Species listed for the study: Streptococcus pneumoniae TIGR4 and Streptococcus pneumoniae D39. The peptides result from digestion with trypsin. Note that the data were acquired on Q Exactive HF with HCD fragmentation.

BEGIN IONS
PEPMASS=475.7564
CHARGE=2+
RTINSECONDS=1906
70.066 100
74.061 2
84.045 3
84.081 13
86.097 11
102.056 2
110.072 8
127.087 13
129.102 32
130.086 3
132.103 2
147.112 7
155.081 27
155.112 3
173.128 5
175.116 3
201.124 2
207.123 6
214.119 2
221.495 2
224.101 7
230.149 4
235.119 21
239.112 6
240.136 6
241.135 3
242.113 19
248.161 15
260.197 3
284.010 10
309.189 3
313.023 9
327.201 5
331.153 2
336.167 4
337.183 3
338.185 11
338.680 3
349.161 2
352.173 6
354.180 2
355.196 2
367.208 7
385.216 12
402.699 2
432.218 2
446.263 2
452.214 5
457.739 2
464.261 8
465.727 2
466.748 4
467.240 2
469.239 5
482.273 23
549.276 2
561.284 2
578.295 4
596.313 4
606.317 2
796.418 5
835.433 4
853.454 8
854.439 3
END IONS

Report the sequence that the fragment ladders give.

For precursor m/z 475.7564 and charge 2+: neutral mass 949.498 Da.

y ladder from the C-terminus, baseline water + proton = 19.018:
y1 147.112: +128.094 = K
y2 248.161: +101.049 = T
y3 385.216: +137.055 = H
y4 482.273: +97.057 = P
y5 596.313: +114.040 = N
y7 796.418: +200.105 = a gap that could be L/I + S, or T + V
y8 853.454: +57.036 = G
Delta (MH+ - last y): 97.05 = P

b series (read from the N-terminus; start 1.007, a proton):
b2 155.081: +154.074 = a gap that could be G + P
b3 242.113: +87.032 = S
b4 355.196: +113.083 = L/I
b5 469.239: +114.043 = N

Match: PGSINPHTK, calculated mass 949.498 Da. Caveat: nothing in these steps tells L from I.

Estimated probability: 99%
Annotation: 147.112 -> y1, 248.161 -> y2, 385.216 -> y3, 482.273 -> y4, 596.313 -> y5, 796.418 -> y7, 853.454 -> y8, 155.081 -> b2, 242.113 -> b3, 355.196 -> b4, 469.239 -> b5, 352.173 -> b7(2+), 402.699 -> b8(2+), 129.102 -> y1-18, 130.086 -> y1-17, 230.149 -> y2-18, 367.208 -> y3-18, 464.261 -> y4-18, 578.295 -> y5-18, 835.433 -> y8-18, 224.101 -> b3-18, 337.183 -> b4-18, 452.214 -> b5-17, 549.276 -> b6-17, 127.087 -> a2, 214.119 -> a3, 327.201 -> a4, 466.748 -> precursor-18(2+), 467.240 -> precursor-17(2+), 173.128 -> int SI-28, 201.124 -> int SI, 207.123 -> int PH-28, 235.119 -> int PH, 239.112 -> int HT, 336.167 -> int PHT, 349.161 -> int NPH, 70.066 -> imm P, 74.061 -> imm T, 84.081 -> imm K-17, 86.097 -> imm L/I, 110.072 -> imm H